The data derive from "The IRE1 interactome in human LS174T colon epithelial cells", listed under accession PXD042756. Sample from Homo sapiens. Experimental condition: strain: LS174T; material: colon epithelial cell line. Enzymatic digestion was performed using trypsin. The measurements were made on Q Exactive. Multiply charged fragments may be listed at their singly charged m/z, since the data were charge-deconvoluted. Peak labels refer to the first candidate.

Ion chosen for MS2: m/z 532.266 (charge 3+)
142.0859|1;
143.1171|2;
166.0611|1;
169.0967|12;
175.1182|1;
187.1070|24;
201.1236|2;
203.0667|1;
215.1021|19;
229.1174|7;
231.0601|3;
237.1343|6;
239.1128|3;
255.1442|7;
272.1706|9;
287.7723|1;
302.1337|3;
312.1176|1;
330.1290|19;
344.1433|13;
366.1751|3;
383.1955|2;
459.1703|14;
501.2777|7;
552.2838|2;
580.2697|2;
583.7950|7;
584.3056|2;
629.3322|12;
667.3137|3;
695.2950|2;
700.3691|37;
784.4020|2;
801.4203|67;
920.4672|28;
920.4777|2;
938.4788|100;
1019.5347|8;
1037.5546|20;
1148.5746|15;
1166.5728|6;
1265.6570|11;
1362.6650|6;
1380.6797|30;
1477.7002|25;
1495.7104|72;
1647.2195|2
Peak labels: 175.1182: y1 | 187.1070: a2 | 201.1236: int(VE-CO) | 203.0667: int(DD-CO) | 215.1021: b2 | 229.1174: int(VE) | 231.0601: int(DD) | 237.1343: int(VH) | 239.1128: int(HT) | 255.1442: y2-NH3 | 272.1706: y2 | 302.1337: a3 | 312.1176: b3-H2O | 330.1290: b3 | 344.1433: int(DVE) | 366.1751: int(EVH) | 459.1703: int(DDVE) | 501.2777: y4 | 583.7950: y10²⁺ | 629.3322: y5 | 700.3691: y6 | 784.4020: y7-NH3 | 801.4203: y7 | 920.4672: y8-H2O | 938.4788: y8 | 1019.5347: y9-H2O | 1037.5546: y9 | 1148.5746: y10-H2O | 1265.6570: y11 | 1362.6650: y12-H2O | 1380.6797: y12 | 1477.7002: y13-H2O | 1495.7104: y13
Candidates:
* VDDVEVHTAQTQPR	99%
Modifications: none
Elemental formula: C66H107N21O25
Monoisotopic mass: 1593.7747 Da
Share of listed intensity explained: 94%
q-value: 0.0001
Precursor neutral mass: 1593.776 Da